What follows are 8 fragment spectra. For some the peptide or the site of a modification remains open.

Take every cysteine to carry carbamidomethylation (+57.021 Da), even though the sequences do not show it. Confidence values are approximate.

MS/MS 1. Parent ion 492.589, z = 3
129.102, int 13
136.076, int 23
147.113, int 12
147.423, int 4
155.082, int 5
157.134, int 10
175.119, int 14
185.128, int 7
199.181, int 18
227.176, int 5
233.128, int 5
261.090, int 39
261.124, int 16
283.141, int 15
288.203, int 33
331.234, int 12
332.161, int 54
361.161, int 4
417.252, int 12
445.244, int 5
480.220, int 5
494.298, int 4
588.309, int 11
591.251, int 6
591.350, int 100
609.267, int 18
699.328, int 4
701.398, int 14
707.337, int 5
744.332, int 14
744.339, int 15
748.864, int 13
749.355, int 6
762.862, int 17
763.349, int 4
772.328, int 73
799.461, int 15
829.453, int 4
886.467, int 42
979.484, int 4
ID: GVAHDEYIPYAIK
Confidence in the match: 0.99
PTMs: none
Molecular formula: C69H102N16O20
Share of listed intensity explained: 50%
Protein match: Malectin-B (LOC113506174, A0A7E5WVG6)
Species: Trichoplusia ni
Order taken from the database: G1-D5, A11-I12
Labelled peaks: {"129.10": "a2+", "136.08": "immonium Y", "147.11": "y1+", "331.23": "y3+", "332.16": "int PYA", "445.24": "int IPYA", "480.22": "b5+", "494.30": "y4+", "591.25": "b6-H2O+", "591.35": "y5+", "609.27": "b6+", "744.33": "a7+", "772.33": "b7+"}

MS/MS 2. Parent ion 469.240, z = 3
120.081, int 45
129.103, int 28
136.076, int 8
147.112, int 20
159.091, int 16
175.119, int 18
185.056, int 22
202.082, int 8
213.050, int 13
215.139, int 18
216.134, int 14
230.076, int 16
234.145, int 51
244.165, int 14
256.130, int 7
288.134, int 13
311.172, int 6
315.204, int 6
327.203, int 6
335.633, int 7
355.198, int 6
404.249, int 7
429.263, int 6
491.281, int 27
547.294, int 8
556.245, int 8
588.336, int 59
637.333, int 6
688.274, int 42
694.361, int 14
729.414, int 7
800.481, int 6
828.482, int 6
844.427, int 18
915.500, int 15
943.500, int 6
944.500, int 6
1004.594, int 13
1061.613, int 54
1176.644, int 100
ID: DNDGFRIPSAVSK
Confidence in the match: 0.99
PTMs: none
Molecular formula: C60H96N18O21
Share of listed intensity explained: 70%
Protein match: Telomerase-binding protein EST1A isoform X1 (LOC113506987, A0A7E5WZL5)
Species: Trichoplusia ni
Order taken from the database: D1-N2, R6-I7, A10-V11
Labelled peaks: {"120.08": "immonium F", "129.10": "y1-H2O+", "147.11": "y1+", "202.08": "a2+", "213.05": "b2-NH3+", "216.13": "y2-H2O+", "230.08": "b2+", "234.15": "y2+", "256.13": "int PSA", "315.20": "y3-H2O+", "355.20": "int PSAV", "404.25": "y4+", "429.26": "y8++", "491.28": "y5+", "588.34": "y6+", "637.33": "y12-NH3++", "688.27": "b6-NH3+", "1004.59": "y9+", "1061.61": "y10+", "1176.64": "y11+"}

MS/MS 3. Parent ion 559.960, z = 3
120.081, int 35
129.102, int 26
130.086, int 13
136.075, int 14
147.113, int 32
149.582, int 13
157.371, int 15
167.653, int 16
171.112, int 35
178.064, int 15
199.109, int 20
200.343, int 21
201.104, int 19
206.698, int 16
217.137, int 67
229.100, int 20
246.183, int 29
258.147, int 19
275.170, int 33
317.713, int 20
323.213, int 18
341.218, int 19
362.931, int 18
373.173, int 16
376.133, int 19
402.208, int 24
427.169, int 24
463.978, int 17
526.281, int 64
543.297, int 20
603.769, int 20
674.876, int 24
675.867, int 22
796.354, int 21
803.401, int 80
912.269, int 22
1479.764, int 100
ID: TPMISDFHYNIIVK
Confidence in the match: 0.90
PTMs: none
Molecular formula: C78H120N18O21S
Share of listed intensity explained: 43%
Protein match: Ribonucleoside-diphosphate reductase (LOC113497121, A0A7E5VVK6)
Species: Trichoplusia ni
Order taken from the database: I4-N10
Labelled peaks: {"120.08": "immonium F", "129.10": "y1-H2O+", "130.09": "y1-NH3+", "136.08": "immonium Y", "147.11": "y1+", "171.11": "a2+", "199.11": "b2+", "246.18": "y2+", "341.22": "int NII", "526.28": "y13+++", "603.77": "b10++", "674.88": "y11++", "1479.76": "y12+"}

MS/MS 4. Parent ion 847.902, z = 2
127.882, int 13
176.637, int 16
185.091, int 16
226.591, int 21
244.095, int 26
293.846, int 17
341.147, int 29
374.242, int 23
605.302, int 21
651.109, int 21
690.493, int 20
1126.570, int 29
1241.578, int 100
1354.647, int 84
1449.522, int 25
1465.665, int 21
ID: DPQLDQEDLLEHSR
Confidence in the match: 0.60
Labelled peaks: {"185.09": "a2+", "244.10": "int DQ", "341.15": "b3+", "1126.57": "y9+", "1241.58": "y10+", "1354.65": "y11+", "1465.67": "y12-NH3+"}

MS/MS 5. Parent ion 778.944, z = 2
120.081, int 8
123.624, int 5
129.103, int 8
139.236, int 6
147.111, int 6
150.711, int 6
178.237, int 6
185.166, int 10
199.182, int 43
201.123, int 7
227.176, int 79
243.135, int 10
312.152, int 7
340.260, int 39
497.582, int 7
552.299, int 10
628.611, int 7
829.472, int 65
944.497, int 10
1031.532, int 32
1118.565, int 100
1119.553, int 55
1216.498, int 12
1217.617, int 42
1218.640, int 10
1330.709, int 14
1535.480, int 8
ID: ILLVSSDGVLAQWR
Confidence in the match: 0.90
PTMs: none
Molecular formula: C71H117N19O20
Share of listed intensity explained: 69%
Order taken from the database: G8-R14
Labelled peaks: {"199.18": "a2+", "227.18": "b2+", "340.26": "b3+", "829.47": "y7+", "944.50": "y8+", "1031.53": "y9+", "1118.57": "y10+", "1217.62": "y11+", "1330.71": "y12+"}

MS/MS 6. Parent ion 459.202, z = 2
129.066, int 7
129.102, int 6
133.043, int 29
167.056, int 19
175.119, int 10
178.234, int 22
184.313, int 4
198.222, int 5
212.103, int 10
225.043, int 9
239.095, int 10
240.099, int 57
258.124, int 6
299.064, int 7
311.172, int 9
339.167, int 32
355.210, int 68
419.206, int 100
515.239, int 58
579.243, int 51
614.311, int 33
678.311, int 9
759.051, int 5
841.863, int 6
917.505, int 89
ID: (pyro)-QQVCPM(ox)R
Confidence in the match: 0.99
PTMs: cyclisation to pyroglutamate on the N-terminus and oxidation on M6
Molecular formula: C36H60N12O12S2
Share of listed intensity explained: 70%
Order taken from the database: Q1-Q2, P5-M6
Labelled peaks: {"133.04": "immonium C(cam)", "175.12": "y1+", "212.10": "a2+", "240.10": "b2+", "311.17": "a3+", "339.17": "b3+", "355.21": "y3-CH4SO+", "419.21": "y3+", "515.24": "y4-CH4SO+", "579.24": "y4+", "614.31": "y5-CH4SO+", "678.31": "y5+"}

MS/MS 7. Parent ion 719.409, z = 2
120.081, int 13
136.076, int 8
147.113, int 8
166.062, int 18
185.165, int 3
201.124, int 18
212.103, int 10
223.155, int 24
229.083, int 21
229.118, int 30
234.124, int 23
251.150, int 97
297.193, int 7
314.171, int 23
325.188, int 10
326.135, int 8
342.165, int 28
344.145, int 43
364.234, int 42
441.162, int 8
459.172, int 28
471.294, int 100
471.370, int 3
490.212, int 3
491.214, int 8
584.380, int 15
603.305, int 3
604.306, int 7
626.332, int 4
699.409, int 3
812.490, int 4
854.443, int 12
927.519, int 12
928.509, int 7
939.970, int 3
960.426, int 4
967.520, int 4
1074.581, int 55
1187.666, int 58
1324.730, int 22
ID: LHLFDIDIPGGIK
Confidence in the match: 0.99
PTMs: none
Molecular formula: C68H108N16O18
Share of listed intensity explained: 74%
Protein match: omega-amidase (LOC113493809, A0A7E5VHE9)
Species: Trichoplusia ni
Order taken from the database: P9-I12
Labelled peaks: {"120.08": "immonium F", "147.11": "y1+", "201.12": "int DI-CO", "212.10": "int PGG", "223.16": "a2+", "229.12": "int DI", "251.15": "b2+", "325.19": "int IPGG", "344.15": "int DID", "364.23": "b3+", "471.29": "y5+", "491.21": "int FDID", "584.38": "y6+", "626.33": "b5+", "699.41": "y7+", "812.49": "y8+", "854.44": "b7+", "927.52": "y9+", "967.52": "b8+", "1074.58": "y10+", "1187.67": "y11+", "1324.73": "y12+"}

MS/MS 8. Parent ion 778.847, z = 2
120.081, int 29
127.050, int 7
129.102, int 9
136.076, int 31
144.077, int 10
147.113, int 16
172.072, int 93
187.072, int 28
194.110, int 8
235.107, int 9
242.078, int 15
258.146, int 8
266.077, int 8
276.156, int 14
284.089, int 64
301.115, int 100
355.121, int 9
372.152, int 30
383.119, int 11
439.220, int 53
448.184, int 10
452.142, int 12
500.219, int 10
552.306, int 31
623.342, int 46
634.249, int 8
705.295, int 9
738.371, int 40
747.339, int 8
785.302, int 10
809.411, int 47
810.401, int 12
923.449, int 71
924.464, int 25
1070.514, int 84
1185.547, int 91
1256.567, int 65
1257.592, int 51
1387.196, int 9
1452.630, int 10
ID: NGEADFNADALYEK
Confidence in the match: 0.99
PTMs: none
Molecular formula: C67H97N17O26
Share of listed intensity explained: 77%
Order taken from the database: N1-G2
Labelled peaks: {"120.08": "immonium F", "129.10": "y1-H2O+", "136.08": "immonium Y", "144.08": "a2+", "147.11": "y1+", "172.07": "b2+", "187.07": "int GE", "258.15": "y2-H2O+", "276.16": "y2+", "284.09": "b3-NH3+", "301.12": "b3+", "355.12": "b4-NH3+", "372.15": "b4+", "439.22": "y3+", "448.18": "int ADFN", "552.31": "y4+", "623.34": "y5+", "634.25": "b6+", "738.37": "y6+", "809.41": "y7+", "923.45": "y8+", "1070.51": "y9+", "1185.55": "y10+"}

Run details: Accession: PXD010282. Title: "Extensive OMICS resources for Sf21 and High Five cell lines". Species listed for the study: Spodoptera frugiperda and Trichoplusia ni. Digested with trypsin. These are deconvoluted peaks, so an ion of higher charge, the precursor included, can appear at its 1+ m/z.